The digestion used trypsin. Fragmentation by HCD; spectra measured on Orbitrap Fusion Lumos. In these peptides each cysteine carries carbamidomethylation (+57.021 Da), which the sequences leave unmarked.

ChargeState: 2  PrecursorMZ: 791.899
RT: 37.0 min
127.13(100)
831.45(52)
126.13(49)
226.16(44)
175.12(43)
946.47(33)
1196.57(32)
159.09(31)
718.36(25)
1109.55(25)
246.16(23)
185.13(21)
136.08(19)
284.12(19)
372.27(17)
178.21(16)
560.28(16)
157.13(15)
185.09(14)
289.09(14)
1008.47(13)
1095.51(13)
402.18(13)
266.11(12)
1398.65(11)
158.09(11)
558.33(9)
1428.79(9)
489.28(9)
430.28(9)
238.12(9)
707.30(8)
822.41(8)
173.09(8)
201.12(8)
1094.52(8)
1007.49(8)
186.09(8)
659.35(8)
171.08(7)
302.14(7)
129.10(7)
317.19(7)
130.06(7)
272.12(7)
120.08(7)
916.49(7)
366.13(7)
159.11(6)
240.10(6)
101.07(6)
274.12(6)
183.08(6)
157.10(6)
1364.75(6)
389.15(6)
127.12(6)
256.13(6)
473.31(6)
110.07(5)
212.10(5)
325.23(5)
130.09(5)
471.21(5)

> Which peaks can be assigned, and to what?
y1 +R 175.12; y2 +A 246.16; y3 +A 317.19; y4 +L 430.28; y5 +Q 558.33; y6 +C 718.36; y7 +L 831.45; y8 +D 946.47; y9 +Y 1109.55; y10 +S 1196.57; b2 +LA 185.13; y1-NH3 158.09; a2 157.13; SYD internal 366.13; DLC internal 389.15; LCQ internal 402.18; immonium Q 101.07; immonium Y 136.08

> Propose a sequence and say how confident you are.
LATTSYDLCQLAAR
Reliability: 99%
Lower-ranked matches: none close

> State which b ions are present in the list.
b2.

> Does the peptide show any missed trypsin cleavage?
Zero.

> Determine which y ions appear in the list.
y1, y2, y3, y4, y5, y6, y7, y8, y9 and y10.